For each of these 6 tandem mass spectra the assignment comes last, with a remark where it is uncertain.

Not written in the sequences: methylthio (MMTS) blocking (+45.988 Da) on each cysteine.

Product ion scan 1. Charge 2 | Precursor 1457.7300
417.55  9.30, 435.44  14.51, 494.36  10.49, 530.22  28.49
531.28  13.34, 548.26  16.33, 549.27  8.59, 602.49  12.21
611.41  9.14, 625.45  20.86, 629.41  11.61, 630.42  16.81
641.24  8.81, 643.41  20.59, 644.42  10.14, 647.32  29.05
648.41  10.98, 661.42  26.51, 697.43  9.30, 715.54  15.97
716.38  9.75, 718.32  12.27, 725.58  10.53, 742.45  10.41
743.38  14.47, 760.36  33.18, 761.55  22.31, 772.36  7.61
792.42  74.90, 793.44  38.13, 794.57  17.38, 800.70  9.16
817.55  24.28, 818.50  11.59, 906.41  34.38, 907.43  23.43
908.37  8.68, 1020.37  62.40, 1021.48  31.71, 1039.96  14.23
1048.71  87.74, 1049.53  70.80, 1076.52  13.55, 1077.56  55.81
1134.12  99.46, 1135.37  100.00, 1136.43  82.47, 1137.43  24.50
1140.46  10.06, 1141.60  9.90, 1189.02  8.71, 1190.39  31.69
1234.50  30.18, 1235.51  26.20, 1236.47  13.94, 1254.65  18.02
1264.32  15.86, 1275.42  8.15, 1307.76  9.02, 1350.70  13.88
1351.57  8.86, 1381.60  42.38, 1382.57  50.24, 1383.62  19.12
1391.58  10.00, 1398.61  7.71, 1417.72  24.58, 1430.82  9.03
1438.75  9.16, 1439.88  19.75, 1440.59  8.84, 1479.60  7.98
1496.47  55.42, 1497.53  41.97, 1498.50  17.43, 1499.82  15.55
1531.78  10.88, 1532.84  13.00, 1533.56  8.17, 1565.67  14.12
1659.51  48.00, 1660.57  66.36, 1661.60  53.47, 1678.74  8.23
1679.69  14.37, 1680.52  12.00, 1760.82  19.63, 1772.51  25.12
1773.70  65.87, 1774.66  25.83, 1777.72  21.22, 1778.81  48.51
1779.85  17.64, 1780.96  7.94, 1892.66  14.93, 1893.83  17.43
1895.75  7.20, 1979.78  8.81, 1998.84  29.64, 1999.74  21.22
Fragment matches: y4 at 548.26, y6 +PF at 792.42, y7 +N at 906.41, y10 +VDN(+0.98) at 1235.51, y11 +F at 1382.57, y13 +YD at 1660.57, y14 +L at 1773.70, y18(2+) at 1077.56, y19(2+) +I at 1134.12, y20(2+) +L at 1190.39, y21(2+) +F at 1264.32, y22(2+) +S at 1307.76, b6 at 647.32, b7 +I at 760.36, b8 +G at 817.55, b11 +PPE at 1140.46, b14 +LYD at 1531.78, b15 +F at 1678.74, y4-H2O at 530.22, y12-H2O at 1479.60, b7-H2O at 742.45, b13-H2O at 1398.61, y4-H2O isotope at 531.28, b6 isotope at 648.41, y6 isotope at 793.44, b8 isotope at 818.50, y7 isotope at 907.43, y10 isotope at 1236.47, y11 isotope at 1383.62, b14 isotope at 1532.84, y13 isotope at 1661.60, y14 isotope at 1774.66
Putative IDs:
- IVSSFLIGPPELYDFVDN(+0.98)NPFLEMR isolated at M+1 - 0.50
- IVSSFLIGPPELYDFVDNN(+0.98)PFLEMR isolated at M+1 - 0.35
Taxon: Bemisia tabaci
Neutral mass: 2913.445 Da (M+1 peak)

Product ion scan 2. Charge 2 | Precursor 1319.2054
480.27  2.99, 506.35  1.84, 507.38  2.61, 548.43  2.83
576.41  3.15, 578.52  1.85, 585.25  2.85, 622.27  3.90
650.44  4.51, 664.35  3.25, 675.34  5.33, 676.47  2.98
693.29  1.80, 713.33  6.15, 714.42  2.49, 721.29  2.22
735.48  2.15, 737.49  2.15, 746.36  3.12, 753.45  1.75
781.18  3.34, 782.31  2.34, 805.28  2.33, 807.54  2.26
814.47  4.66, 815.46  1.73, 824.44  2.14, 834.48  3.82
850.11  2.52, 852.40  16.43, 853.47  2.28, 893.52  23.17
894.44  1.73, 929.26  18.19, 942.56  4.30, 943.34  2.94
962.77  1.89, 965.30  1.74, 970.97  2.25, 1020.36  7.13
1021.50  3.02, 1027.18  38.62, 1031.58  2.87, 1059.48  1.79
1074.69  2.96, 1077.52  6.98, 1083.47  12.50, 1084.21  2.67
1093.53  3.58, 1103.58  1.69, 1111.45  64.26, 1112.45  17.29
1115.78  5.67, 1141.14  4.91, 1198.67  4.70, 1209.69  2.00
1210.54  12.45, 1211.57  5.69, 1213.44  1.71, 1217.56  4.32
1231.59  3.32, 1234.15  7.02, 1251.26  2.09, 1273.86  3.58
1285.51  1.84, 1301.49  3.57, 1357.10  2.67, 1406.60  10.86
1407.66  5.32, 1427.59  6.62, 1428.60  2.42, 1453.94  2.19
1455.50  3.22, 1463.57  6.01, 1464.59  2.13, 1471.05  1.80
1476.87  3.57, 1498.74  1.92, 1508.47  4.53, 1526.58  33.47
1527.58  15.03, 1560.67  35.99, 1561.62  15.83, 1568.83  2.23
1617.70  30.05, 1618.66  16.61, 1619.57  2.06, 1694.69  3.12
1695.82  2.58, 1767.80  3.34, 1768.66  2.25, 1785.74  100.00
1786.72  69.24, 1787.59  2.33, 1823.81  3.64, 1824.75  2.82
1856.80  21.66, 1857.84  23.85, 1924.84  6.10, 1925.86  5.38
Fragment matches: y7 at 713.33, y9 +ET at 943.34, y11 +PA at 1111.45, y12 +V at 1210.54, y14 +PV at 1406.60, y15 +G at 1463.57, y16 +P at 1560.67, y17 +G at 1617.70, y19 +PA at 1785.74, y19(2+) at 893.52, y20 +A at 1856.80, y20(2+) at 929.26, y22(2+) +PV at 1027.18, y23(2+) +L at 1083.47, y24(2+) +D at 1141.14, y25(2+) +N(+0.98) at 1198.67, y26(2+) +A at 1234.15, b6 at 585.25, b8 +PV at 781.18, b9 +A at 852.40, b11 +PA at 1020.36, b12 +G at 1077.52, b14 +PG at 1231.59, b16 +PV at 1427.59, b17 +V at 1526.58, b19 +PA at 1694.69, b20 +E at 1823.81, b21 +T at 1924.84, y11-H2O at 1093.53, y19-H2O at 1767.80, b12-H2O at 1059.48, b14-H2O at 1213.44, y7 isotope at 714.42, b9 isotope at 853.47, b11 isotope at 1021.50, y11 isotope at 1112.45, y12 isotope at 1211.57, y14 isotope at 1407.66, b16 isotope at 1428.60, y15 isotope at 1464.59, b17 isotope at 1527.58, y16 isotope at 1561.62, y17 isotope at 1618.66, b19 isotope at 1695.82, y19-H2O isotope at 1768.66, y19 isotope at 1786.72, b20 isotope at 1824.75, y20 isotope at 1857.84, b21 isotope at 1925.86
Putative IDs:
- VAAN(+0.98)DLPVAPAGPGPVVPAETPEVVAAK - 0.98
Elemental formula: C119H193N29O38
Taxon: Bemisia tabaci
Neutral mass: 2636.396 Da
Order not shown by the fragments: V1-A2, P7-V8, P10-A11, P15-V16, P18-A19, P22-K28

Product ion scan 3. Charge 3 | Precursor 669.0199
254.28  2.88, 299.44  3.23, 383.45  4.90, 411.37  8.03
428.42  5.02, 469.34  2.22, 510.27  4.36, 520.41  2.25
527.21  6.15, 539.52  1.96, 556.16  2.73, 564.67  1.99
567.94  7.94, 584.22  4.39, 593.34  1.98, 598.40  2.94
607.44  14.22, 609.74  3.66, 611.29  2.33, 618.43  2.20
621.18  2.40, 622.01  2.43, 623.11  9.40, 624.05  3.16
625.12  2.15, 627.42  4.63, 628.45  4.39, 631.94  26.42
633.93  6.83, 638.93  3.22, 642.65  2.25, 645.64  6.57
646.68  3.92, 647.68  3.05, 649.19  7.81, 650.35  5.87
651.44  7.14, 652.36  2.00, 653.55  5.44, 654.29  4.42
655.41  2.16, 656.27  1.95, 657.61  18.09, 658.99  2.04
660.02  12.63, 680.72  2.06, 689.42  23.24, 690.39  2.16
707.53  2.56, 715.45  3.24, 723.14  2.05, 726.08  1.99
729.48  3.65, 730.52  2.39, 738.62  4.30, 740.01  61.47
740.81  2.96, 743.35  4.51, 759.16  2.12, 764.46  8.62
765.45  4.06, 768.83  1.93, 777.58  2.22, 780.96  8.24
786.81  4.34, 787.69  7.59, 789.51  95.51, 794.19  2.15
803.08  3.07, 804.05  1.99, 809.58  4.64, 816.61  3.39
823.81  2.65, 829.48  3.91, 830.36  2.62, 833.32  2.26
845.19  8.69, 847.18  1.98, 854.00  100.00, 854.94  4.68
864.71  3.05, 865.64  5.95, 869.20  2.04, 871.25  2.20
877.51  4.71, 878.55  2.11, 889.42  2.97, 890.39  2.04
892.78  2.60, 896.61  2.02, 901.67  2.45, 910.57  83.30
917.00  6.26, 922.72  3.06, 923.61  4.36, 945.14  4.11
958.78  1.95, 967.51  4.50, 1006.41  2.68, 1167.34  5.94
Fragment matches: y4 at 520.41, y6 +DE at 764.46, y7 +I at 877.51, y8 +E at 1006.41, y10(2+) +QK at 631.94, y11(2+) +N(+0.98) at 689.42, y12(2+) +T at 740.01, y13(2+) +V at 789.51, y14(2+) +E at 854.00, y15(2+) +L at 910.57, y15(3+) at 607.44, b5 at 527.21, y10-H2O(2+) or y10-NH3(2+) at 623.11, y14-H2O(2+) or y14-NH3(2+) at 845.19, y6 isotope at 765.45, y7 isotope at 878.55
Putative IDs:
- ANLEVTN(+0.98)QKEIDEFLLK - 0.80
- ANLEVTNQ(+0.98)KEIDEFLLK - 0.15
Localization is not certain.
Taxon: Bemisia tabaci
Neutral mass: 2004.038 Da

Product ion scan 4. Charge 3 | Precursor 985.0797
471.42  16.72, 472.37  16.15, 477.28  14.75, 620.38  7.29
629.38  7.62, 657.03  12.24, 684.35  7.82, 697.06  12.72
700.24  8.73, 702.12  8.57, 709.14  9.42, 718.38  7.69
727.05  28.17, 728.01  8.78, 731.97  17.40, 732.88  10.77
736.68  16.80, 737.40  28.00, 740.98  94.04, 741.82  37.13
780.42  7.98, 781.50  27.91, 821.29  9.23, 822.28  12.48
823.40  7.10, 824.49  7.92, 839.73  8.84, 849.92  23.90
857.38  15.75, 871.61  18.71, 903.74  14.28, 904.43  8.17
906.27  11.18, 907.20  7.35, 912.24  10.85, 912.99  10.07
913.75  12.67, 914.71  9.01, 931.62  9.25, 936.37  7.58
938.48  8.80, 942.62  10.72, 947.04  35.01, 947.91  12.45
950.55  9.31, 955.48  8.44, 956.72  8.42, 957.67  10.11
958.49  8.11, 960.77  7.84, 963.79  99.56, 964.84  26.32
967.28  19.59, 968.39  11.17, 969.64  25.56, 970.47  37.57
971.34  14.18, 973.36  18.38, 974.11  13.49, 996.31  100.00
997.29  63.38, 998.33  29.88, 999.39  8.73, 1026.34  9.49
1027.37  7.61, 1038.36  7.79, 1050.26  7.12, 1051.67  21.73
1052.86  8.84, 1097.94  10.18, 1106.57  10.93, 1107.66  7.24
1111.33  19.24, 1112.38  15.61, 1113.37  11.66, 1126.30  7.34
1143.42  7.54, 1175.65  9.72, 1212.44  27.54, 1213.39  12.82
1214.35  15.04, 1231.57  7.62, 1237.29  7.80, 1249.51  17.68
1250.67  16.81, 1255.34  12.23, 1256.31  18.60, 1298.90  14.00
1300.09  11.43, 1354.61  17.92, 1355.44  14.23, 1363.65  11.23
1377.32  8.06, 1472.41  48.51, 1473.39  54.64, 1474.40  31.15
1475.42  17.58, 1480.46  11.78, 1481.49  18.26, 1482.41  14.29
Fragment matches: y8 at 996.31, y9 +D at 1111.33, y10 +T at 1212.44, y12 +PY at 1472.41, y12(2+) at 736.68, y16(2+) at 913.75, y19(2+) +M(+15.99)HT at 1106.57, y21(2+) +CH at 1249.51, y22(2+) +V at 1298.90, y23(2+) +Q(+0.98) at 1363.65, y24(3+) +I at 947.04, b8 at 1026.34, b10 +TE at 1256.31, b13 +GPA at 1481.49, b13(2+) at 740.98, b21(2+) at 1231.57, b17-H2O(2+) at 970.47, y14(2+) or b21(3+) at 821.29, y8 isotope at 997.29, b8 isotope at 1027.37, y9 isotope at 1112.38, y10 isotope at 1213.39, y12 isotope at 1473.39, b13 isotope at 1482.41
Putative IDs:
- NIQ(+0.98)VCHM(+15.99)HTEGPAPYTDPECEGIFR - 0.55
- N(+0.98)IQVCHM(+15.99)HTEGPAPYTDPECEGIFR - 0.35
Localization is not certain.
Taxon: Bemisia tabaci
Neutral mass: 2952.217 Da

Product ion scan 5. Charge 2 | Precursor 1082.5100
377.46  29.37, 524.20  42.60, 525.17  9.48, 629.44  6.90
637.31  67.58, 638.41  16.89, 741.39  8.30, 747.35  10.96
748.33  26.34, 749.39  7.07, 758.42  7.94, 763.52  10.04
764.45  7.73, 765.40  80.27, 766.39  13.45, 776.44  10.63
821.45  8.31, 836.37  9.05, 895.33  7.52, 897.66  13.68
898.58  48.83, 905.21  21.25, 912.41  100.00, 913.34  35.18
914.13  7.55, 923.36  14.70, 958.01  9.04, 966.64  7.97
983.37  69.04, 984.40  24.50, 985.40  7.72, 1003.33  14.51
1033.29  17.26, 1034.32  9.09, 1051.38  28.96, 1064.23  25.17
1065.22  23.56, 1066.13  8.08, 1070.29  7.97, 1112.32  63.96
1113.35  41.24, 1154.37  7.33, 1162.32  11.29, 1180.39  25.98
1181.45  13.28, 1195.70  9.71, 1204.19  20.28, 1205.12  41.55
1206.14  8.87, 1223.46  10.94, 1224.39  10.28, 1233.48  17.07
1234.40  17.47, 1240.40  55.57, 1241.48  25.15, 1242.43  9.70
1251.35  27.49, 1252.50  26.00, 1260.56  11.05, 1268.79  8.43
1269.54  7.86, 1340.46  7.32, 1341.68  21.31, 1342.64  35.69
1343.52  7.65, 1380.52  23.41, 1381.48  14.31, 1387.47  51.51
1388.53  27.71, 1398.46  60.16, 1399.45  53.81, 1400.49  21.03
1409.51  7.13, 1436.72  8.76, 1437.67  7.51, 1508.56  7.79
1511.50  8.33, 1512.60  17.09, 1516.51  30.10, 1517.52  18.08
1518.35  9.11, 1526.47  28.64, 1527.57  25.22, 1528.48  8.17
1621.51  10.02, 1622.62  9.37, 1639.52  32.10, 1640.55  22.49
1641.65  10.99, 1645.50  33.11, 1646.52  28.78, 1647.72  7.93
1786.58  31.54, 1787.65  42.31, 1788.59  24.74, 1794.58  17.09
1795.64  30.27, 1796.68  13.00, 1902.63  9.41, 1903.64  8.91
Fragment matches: y4 at 524.20, y5 +L at 637.31, y6 +Q at 765.40, y7 +F at 912.41, y8 +A at 983.37, y9 +E at 1112.32, y10 +Q at 1240.40, y11 +F at 1387.47, y12 +E at 1516.51, y13 +E at 1645.50, y16(2+) +TSV at 966.64, b8 at 923.36, b9 +Q at 1051.38, b10 +E at 1180.39, b11 +A at 1251.35, b12 +F at 1398.46, b13 +Q at 1526.47, b14 +L at 1639.52, b15 +F at 1786.58, b8-H2O at 905.21, b9-H2O at 1033.29, b10-H2O at 1162.32, b11-H2O at 1233.48, b11-NH3 at 1234.40, b12-H2O at 1380.52, b13-H2O at 1508.56, b14-H2O at 1621.51, a7 or y6-NH3 at 748.33, y10-NH3 or a11 at 1223.46, y4 isotope at 525.17, y5 isotope at 638.41, y6 isotope at 766.39, y7 isotope at 913.34, y8 isotope at 984.40, y9 isotope at 1113.35, b10 isotope at 1181.45, y10 isotope at 1241.48, b11 isotope at 1252.50, y11 isotope at 1388.53, b12 isotope at 1399.45, y12 isotope at 1517.52, b13 isotope at 1527.57, b14 isotope at 1640.55, y13 isotope at 1646.52, b15 isotope at 1787.65
Putative IDs:
- VMTSVEEFQEAFQLFDSR isolated at M+1 - 0.99
Elemental formula: C96H143N23O32S
Taxon: Bemisia tabaci
Neutral mass: 2163.005 Da (M+1 peak)
Order not shown by the fragments: V1-M2, T3-V5, D16-R18

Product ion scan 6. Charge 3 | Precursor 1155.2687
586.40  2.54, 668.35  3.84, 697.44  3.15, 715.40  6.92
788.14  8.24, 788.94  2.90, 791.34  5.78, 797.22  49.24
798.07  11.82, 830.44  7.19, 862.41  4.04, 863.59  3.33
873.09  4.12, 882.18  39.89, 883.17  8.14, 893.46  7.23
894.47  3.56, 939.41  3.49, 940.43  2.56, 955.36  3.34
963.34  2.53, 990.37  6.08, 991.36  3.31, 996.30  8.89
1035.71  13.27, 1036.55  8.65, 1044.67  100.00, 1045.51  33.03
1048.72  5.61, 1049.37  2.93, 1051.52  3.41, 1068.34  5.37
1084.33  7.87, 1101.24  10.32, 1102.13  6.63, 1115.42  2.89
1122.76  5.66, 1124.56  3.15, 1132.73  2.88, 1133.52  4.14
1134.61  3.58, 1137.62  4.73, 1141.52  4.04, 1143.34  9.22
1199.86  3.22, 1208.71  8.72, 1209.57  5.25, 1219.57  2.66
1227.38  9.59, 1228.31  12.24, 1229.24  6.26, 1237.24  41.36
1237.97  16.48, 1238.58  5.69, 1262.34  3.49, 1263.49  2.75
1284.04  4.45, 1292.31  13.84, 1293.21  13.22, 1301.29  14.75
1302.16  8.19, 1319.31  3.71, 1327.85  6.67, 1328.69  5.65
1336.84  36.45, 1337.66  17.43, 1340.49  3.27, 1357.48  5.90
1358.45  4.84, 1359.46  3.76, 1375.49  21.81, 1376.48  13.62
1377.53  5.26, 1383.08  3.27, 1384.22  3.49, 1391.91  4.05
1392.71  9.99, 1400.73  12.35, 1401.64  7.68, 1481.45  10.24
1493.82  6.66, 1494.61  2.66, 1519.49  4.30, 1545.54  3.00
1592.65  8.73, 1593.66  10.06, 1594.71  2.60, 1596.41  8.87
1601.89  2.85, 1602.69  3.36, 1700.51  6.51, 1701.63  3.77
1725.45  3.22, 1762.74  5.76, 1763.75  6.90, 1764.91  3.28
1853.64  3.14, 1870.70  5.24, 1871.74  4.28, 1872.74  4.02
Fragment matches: y6 at 668.35, y8 +PK at 893.46, y10 +GT at 1051.52, y11 +A at 1122.76, y16(2+) at 797.22, y18(2+) +GI at 882.18, y21(2+) +PLD at 1044.67, y22(2+) +I at 1101.24, y24(2+) +TN at 1208.71, y25(2+) +G at 1237.24, y26(2+) +Q at 1301.29, y27(2+) +A at 1336.84, y28(2+) +Q at 1400.73, y29(2+) +W at 1493.82, b6 at 791.34, b7 +A at 862.41, b8 +Q at 990.37, b12 at 1375.49, y16-H2O(2+) at 788.14, y21-H2O(2+) at 1035.71, y25-H2O(2+) at 1228.31, y26-H2O(2+) at 1292.31, y20(2+) or y29(3+) at 996.30, y16 or y31-H2O(2+) at 1592.65, y8 isotope at 894.47, b8 isotope at 991.36, b12 isotope at 1376.48
Putative IDs:
- LFSEWQAQGTNIPLDGIPSNATAGTPKPAKQPK isolated at M+1 - 0.90
Elemental formula: C155H244N42O48
Taxon: Bemisia tabaci
Neutral mass: 3462.784 Da (M+1 peak)
Order not shown by the fragments: L1-E4, T10-N11, P13-D15, G16-I17, P18-T22, G24-T25, P26-K27, P28-K33

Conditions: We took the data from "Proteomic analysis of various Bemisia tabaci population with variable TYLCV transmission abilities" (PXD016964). The sample was sourced from Bemisia tabaci. Sample conditions: material: whole adult insects; medium: cotton seedlings. Proteins were proteolysed with trypsin. What were the spectra measured on? LTQ Orbitrap Velos. MS2 resolution: low (0.5 m/z tolerance).